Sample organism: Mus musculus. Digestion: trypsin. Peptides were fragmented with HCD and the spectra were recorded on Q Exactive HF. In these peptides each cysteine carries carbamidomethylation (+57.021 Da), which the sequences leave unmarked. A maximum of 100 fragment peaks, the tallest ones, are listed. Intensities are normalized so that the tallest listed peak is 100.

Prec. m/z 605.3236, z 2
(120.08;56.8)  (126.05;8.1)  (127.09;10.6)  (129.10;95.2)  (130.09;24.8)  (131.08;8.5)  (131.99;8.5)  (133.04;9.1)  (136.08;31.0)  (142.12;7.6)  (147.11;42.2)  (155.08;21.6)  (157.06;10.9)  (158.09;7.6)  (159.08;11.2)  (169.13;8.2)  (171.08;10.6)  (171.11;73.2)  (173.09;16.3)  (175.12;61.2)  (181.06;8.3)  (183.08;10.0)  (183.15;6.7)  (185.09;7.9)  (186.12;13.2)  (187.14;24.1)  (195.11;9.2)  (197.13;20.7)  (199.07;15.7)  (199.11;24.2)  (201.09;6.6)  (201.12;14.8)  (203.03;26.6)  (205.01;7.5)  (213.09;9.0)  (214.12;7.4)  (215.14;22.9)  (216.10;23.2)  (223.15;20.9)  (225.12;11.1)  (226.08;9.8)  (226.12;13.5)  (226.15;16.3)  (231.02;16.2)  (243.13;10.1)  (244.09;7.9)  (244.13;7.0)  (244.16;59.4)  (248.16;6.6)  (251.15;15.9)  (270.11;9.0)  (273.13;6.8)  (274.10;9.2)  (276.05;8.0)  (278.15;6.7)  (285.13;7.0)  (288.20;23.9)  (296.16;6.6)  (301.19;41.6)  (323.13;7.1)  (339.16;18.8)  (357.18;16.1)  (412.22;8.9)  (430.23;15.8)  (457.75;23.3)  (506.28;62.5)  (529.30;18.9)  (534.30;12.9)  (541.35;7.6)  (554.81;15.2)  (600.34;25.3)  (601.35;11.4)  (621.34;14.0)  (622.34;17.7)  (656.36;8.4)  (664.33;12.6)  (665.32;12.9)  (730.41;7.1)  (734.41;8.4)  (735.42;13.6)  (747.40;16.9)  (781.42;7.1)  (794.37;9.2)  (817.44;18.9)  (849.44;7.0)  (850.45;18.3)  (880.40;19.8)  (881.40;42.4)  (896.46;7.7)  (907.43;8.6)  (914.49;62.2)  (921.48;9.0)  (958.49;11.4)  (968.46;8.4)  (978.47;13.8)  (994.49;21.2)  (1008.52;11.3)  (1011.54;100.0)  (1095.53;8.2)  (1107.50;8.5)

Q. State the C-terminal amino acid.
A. R, arginine.

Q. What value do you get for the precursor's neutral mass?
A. 1208.633 Da. Working: subtract the proton mass 1.00728 from the m/z, then multiply by 2.

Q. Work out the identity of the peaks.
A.
175.12	y1
301.19	y5++
730.41	y6
817.44	y7
914.49	y8
457.75	y8++
1011.54	y9
506.28	y9++
554.81	y10++
199.11	b2
296.16	b3
158.09	y1-NH3
278.15	b3-H2O
171.11	a2

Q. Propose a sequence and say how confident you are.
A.
1. TPPPSEELLAR	0.99
Probably co-isolated: EASADLSPYVR [z=2] - b2 201.09, y4 534.30, y5 621.34, y6 734.41, y7 849.44